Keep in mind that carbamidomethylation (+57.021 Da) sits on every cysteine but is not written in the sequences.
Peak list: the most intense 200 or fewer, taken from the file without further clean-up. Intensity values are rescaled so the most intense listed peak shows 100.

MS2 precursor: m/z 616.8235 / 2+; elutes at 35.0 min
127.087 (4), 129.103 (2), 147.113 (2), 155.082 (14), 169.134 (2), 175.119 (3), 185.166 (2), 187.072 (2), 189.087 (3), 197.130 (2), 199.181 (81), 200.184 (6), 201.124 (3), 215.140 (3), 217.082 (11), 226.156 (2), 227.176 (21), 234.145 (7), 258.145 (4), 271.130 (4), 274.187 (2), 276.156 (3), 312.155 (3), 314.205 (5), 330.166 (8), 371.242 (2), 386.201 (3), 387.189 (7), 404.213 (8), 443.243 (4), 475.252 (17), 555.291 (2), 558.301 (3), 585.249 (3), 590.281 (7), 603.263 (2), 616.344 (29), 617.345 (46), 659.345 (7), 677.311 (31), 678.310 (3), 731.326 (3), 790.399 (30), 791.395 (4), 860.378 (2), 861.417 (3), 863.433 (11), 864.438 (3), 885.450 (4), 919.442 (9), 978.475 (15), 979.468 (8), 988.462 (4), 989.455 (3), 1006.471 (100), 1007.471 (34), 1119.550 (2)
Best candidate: LISELSDAQEK (0.99)
Modified residues: none; Elemental formula: C52H89N13O21; Matched intensity: 68%; Organism: Brucella abortus; Observed mass: 1231.632 Da
Assigned peaks: 147.11: y1, 276.16: y2, 404.21: y3, 475.25: y4, 590.28: y5, 677.31: y6, 790.40: y7, 919.44: y8, 1006.47: y9, 1119.55: y10, 227.18: b2, 314.21: b3, 443.24: b4, 129.10: y1-H2O, 258.15: y2-H2O, 386.20: y3-H2O, 387.19: y3-NH3, 988.46: y9-H2O, 199.18: a2, 187.07: internal DA, 189.09: internal SE-CO, 201.12: internal IS, 217.08: internal SE, 312.16: internal ISE-H2O, 330.17: internal ISE, 200.18: a2 isotope, 678.31: y6 isotope, 1007.47: y9 isotope

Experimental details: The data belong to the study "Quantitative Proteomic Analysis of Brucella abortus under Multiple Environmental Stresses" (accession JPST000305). Origin (species): Brucella abortus. Cells were washed, sonicated in lysis buffer, then proteins were reduced, alkylated and trypsin-digested in solution. Nano-LC C18, 195 min gradient, Q Exactive HF, data-dependent top-15 HCD, label-free quantification with Proteome Discoverer/SEQUEST. Conditions of this sample: strain: 104-M; material: cells. Enzyme used for proteolysis: trypsin.